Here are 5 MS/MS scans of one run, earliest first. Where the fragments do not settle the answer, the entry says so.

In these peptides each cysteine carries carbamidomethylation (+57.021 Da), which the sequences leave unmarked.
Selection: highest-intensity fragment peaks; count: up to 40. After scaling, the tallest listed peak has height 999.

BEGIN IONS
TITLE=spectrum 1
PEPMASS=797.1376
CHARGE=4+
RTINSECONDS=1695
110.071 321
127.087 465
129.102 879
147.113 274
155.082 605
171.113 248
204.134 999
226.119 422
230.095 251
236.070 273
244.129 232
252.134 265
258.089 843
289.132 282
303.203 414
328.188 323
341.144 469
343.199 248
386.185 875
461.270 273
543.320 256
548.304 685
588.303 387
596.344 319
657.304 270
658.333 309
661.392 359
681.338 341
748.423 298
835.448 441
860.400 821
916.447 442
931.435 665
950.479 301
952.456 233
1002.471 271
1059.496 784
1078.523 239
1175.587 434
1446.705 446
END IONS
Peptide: KDVSLDSDAAGPPTPCKPSSPGADSSLSSAVGK
Chance of being right: 99%
Modifications: only the fixed ones
Mass error: +0.6 ppm
Intensity explained: 91%
Backbone bonds with an ion: 21 of 32
Order taken from the database: K1-D2, S4-L5, S7-D8, P12-T14, P15-K17, P18-S20, G22-A23, S29-A30
Peak labels: 127.087 -> internal-GP-CO, 129.102 -> y1-H2O, 147.113 -> y1, 155.082 -> internal-GP, 171.113 -> internal-AV, 204.134 -> y2, 226.119 -> b2-H2O, 230.095 -> internal-PC-CO, 244.129 -> b2, 252.134 -> internal-GPP, 258.089 -> internal-PC, 289.132 -> internal-CK, 303.203 -> y3, 341.144 -> internal-PGAD, 343.199 -> b3, 386.185 -> internal-PCK, 461.270 -> y5, 543.320 -> b5, 548.304 -> y6, 588.303 -> y13++, 657.304 -> internal-PCKPSS, 658.333 -> b6, 661.392 -> y7, 681.338 -> internal-PPTPCK, 748.423 -> y8, 835.448 -> y9, 860.400 -> b8, 916.447 -> y19++, 931.435 -> b9, 950.479 -> y10, 1002.471 -> b10, 1059.496 -> b11, 1078.523 -> y12, 1175.587 -> y13, 1446.705 -> y16

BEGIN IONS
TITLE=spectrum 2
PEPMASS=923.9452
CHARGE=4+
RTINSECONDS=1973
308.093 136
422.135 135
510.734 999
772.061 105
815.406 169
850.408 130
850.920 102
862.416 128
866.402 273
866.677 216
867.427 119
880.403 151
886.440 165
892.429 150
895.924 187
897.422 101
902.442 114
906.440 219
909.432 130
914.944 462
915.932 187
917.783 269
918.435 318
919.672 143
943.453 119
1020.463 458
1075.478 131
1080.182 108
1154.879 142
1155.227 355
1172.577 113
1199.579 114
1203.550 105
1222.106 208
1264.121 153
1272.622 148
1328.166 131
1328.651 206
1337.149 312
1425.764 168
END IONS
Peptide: ETPQGELRPEVVEDEVPRSPVAEEPGGGGSSSSEAK
Chance of being right: 60%
Peak labels: 510.734 -> y12++, 866.402 -> y10, 895.924 -> b16-NH3++, 919.672 -> prec-NH3++++, 943.453 -> y20++, 1020.463 -> y12, 1154.879 -> y34+++, 1172.577 -> b21++, 1199.579 -> b22-NH3++, 1264.121 -> b23-NH3++, 1272.622 -> b23++, 1328.166 -> b24-H2O++, 1328.651 -> b24-NH3++, 1337.149 -> b24++

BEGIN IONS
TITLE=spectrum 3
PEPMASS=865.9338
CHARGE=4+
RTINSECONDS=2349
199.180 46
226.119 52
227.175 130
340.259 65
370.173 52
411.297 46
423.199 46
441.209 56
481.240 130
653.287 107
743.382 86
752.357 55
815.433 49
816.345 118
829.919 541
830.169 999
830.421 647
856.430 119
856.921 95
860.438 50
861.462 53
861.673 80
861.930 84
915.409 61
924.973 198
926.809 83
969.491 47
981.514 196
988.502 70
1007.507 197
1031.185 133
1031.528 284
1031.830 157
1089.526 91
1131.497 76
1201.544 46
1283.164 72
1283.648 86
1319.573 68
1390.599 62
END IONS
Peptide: GSPGAAGGGAGGVGSSCLVLGARPHLQPDSLLDCAAK
Chance of being right: 90%
Modifications: only the fixed ones
Mass error: +2.1 ppm
Intensity explained: 71%
Backbone bonds with an ion: 10 of 36
Order taken from the database: G1-S2, P3-A5, G9-A10, G11-V13, G14-V19, G21-Q27, P28-K37
Peak labels: 226.119 -> internal-PGA, 370.173 -> b5, 423.199 -> b6-H2O, 441.209 -> b6, 829.919 -> y35++++, 830.169 -> y35++++ iso1, 830.421 -> y35++++ iso2, 861.673 -> prec-NH3++++, 861.930 -> prec-NH3++++ iso1, 924.973 -> y17++, 926.809 -> y27+++, 969.491 -> y29+++, 981.514 -> y18++, 988.502 -> y30+++, 1007.507 -> y31+++, 1031.185 -> y32+++, 1031.528 -> y32+++ iso1, 1089.526 -> y10, 1283.164 -> y24++, 1283.648 -> b29-H2O++

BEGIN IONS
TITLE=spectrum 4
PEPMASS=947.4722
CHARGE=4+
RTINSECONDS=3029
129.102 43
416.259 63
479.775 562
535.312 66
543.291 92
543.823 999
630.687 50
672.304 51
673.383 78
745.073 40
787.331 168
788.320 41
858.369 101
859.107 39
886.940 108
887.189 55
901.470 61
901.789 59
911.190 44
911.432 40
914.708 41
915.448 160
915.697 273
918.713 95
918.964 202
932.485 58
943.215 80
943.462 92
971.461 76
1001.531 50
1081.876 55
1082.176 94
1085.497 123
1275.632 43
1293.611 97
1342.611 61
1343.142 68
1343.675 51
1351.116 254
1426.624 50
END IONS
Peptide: DNRGTQDALNPEDEVDEFLSRAIDARSIDQLRK
Chance of being right: 90%
Modifications: none
Mass error: +0.7 ppm
Intensity explained: 58%
Backbone bonds with an ion: 11 of 32
Order taken from the database: N2-T5, P11-D13, E14-D16, E17-I23, A25-K33
Peak labels: 129.102 -> y1-H2O, 535.312 -> y9-NH3++, 543.823 -> y9++, 672.304 -> b6, 673.383 -> y17+++, 787.331 -> b7, 858.369 -> b8, 901.470 -> y23+++, 918.713 -> y32++++, 918.964 -> y32++++ iso1, 943.215 -> prec-NH3++++, 943.462 -> a9, 971.461 -> b9, 1081.876 -> y28+++, 1085.497 -> b10, 1293.611 -> b23++, 1342.611 -> b24-NH3++, 1351.116 -> b24++, 1426.624 -> b13

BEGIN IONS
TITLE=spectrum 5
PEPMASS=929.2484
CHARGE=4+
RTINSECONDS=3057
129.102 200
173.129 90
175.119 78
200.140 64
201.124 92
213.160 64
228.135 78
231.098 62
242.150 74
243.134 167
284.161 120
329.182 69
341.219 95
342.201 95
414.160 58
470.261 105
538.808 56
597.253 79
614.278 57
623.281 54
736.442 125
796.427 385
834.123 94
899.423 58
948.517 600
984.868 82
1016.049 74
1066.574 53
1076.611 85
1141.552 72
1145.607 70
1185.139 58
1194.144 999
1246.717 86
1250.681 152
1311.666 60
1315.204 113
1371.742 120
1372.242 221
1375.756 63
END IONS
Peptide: LSTENSIQVLELPGTTHEYLLEGLKPDSVYLVR
Chance of being right: 90%
Modifications: none
Mass error: +2.2 ppm
Intensity explained: 89%
Backbone bonds with an ion: 14 of 32
Order taken from the database: L1-S2, T3-V9, G14-T15, H17-L21, G23-L24, P26-D27, S28-V32
Peak labels: 173.129 -> a2, 175.119 -> y1, 200.140 -> internal-QV-CO, 201.124 -> b2, 213.160 -> internal-VL, 228.135 -> internal-QV, 231.098 -> internal-TE, 242.150 -> internal-IQ, 243.134 -> internal-LE, 284.161 -> b3-H2O, 329.182 -> internal-SIQ, 341.219 -> internal-IQV, 342.201 -> internal-VLE, 470.261 -> internal-QVLE, 538.808 -> y9++, 614.278 -> b6-H2O, 623.281 -> internal-PGTTHE, 736.442 -> y6, 796.427 -> y21+++, 834.123 -> y22+++, 948.517 -> y8, 1016.049 -> y17++, 1066.574 -> y18++, 1076.611 -> y9, 1145.607 -> y20++, 1185.139 -> y21-H2O++, 1194.144 -> y21++, 1246.717 -> y11, 1250.681 -> y22++, 1315.204 -> y23++, 1371.742 -> y24++, 1372.242 -> y24++ iso1, 1375.756 -> y12

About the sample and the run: For these spectra the fragmentation method was HCD. Origin: chemical peptide synthesis.